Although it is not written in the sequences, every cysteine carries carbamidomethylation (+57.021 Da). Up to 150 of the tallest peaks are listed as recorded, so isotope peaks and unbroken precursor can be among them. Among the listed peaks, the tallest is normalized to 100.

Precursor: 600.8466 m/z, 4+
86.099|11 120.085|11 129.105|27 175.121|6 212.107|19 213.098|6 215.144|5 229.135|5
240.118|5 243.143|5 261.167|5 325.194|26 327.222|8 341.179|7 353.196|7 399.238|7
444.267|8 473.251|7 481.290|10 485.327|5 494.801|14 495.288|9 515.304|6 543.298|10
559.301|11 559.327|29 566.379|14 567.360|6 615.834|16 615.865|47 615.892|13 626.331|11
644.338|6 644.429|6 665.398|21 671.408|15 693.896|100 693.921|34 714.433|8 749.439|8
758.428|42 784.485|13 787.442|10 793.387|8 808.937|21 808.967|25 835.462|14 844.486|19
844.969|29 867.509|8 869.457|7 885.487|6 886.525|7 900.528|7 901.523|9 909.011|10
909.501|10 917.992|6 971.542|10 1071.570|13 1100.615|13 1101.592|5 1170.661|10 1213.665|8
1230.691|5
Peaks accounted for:
175.121 → y1
644.429 → y5
494.801 → y8++
559.301 → y9++
1230.691 → y10
615.865 → y10++
665.398 → y11++
693.896 → y12++
758.428 → y13++
808.937 → y14++
917.992 → y16++
566.379 → b5
784.485 → b7
1071.570 → b10
1170.661 → b11
787.442 → y6-NH3
900.528 → y7-NH3
971.542 → y8-NH3
1100.615 → y9-NH3
1213.665 → y10-NH3
835.462 → y15-H2O++
909.011 → y16-H2O++
909.501 → y16-NH3++
867.509 → b8-H2O
543.298 → int. PNIFA
86.099 → imm(L/I)
Putative peptide: IKPNIFATEGVIEALCSLLRR (highly likely, 90%)
PTMs: only the fixed ones
Chemical formula: C107H182N30O30S
Calculated monoisotopic mass: 2399.3359 Da
Precursor mass error: +8.9 ppm
Explained intensity: 49%
Bond coverage: 10 of 20
Neutral mass: 2399.357 Da
Residues whose order the peaks leave open: I1-I5, F6-A7, A14-C16, S17-R20

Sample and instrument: The material is from Homo sapiens. iPSC (585A1) protein digest analysed without prefractionation on a 2-m monolithic silica C18 capillary column, TripleTOF 5600; searched with ProteinPilot, X!Tandem and Comet against UniProt/Swiss-Prot human, 1% FDR. Proteolysis: trypsin. The instrument used was TripleTOF 5600.